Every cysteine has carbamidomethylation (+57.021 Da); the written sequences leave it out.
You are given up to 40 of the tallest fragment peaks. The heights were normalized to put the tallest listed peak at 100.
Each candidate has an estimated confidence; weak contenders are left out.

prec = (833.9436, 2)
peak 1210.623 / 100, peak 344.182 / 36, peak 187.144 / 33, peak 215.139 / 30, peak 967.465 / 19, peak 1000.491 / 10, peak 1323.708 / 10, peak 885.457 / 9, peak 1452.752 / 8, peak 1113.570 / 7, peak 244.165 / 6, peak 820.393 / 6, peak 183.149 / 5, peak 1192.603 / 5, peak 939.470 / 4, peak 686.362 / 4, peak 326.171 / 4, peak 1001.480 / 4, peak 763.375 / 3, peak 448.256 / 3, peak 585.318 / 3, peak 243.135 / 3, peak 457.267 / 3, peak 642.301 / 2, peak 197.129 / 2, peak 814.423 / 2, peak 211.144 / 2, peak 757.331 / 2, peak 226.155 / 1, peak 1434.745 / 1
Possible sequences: {"TIELPIDAQTHGFPK": 0.99}
Theoretical neutral mass: 1665.8726 Da
Backbone bonds with an ion: 11 of 14
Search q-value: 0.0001
From protein: 97 kDa heat shock protein isoform X1 (LOC113508321, A0A7E5X348)
Residues: 589-603
Species: Trichoplusia ni
Peak identities:
m/z 1210.623: y11
m/z 344.182: b3
m/z 187.144: a2
m/z 215.139: b2
m/z 1000.491: y9
m/z 1323.708: y12
m/z 885.457: y8
m/z 1452.752: y13
m/z 1113.570: y10
m/z 244.165: y2
m/z 183.149: LP-CO internal
m/z 1192.603: y11-H2O
m/z 686.362: y6
m/z 326.171: b3-H2O
m/z 448.256: y4
m/z 585.318: y5
m/z 243.135: IE internal
m/z 457.267: b4
m/z 197.129: b2-H2O
m/z 814.423: y7
m/z 211.144: LP internal
m/z 226.155: y2-H2O
m/z 1434.745: y13-H2O

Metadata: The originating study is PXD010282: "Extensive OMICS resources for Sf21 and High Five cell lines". Species in the dataset: Spodoptera frugiperda and Trichoplusia ni. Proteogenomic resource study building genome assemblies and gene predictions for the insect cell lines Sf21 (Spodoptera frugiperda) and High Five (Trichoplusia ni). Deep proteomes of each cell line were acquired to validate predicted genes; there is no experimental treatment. Proteins were cut into peptides with trypsin. Fragment m/z values are singly charged equivalents where a charge could be assigned, and as recorded otherwise.